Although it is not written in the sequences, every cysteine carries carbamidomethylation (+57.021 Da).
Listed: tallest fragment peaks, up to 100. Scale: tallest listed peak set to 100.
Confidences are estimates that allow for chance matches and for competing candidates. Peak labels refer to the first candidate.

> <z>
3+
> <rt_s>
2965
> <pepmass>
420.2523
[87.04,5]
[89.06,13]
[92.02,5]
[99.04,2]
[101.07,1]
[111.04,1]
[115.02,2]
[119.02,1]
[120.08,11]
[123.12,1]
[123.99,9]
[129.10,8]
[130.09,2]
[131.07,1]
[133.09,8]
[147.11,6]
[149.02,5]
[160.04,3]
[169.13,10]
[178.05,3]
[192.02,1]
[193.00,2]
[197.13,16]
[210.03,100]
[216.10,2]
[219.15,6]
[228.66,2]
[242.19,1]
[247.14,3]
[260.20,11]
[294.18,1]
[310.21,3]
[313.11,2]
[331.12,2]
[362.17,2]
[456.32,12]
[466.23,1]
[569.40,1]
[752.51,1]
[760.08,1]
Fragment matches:
y1+ +K	147.11
y2+ +I	260.20
y4+ +PV	456.32
y4++	228.66
y5+ +L	569.40
b2+ +FV	247.14
b3+ +D	362.17
y1-H2O+	129.10
y1-NH3+	130.09
y2-H2O+	242.19
a2+	219.15
internal-LPV	310.21
internal-DSQ-H2O	313.11
internal-DSQ	331.12
Imm-Q	101.07
Imm-F	120.08
Best candidate: FVDSQLLPVIK
Conf.: 99%
Formula: C60H99N13O16
Calculated mass: 1257.7333 Da
Precursor mass error: +1.4 ppm
Protein match: 60S ribosomal protein L6 (rpl6.L, A0A1L8I1W4)
Organism: Xenopus laevis
Measured neutral mass: 1257.735 Da
Order not fixed by the main ion series: F1-V2, S4-L6, P8-V9

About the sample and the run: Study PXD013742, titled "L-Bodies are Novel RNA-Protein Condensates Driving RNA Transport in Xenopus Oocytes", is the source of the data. The sample material stems from Xenopus laevis. The sample: material: oocyte lysate, cross-linked, size-exclusion void-volume fractions; time: stage II oocyte. Digest: trypsin. Instrument for these spectra: Q Exactive.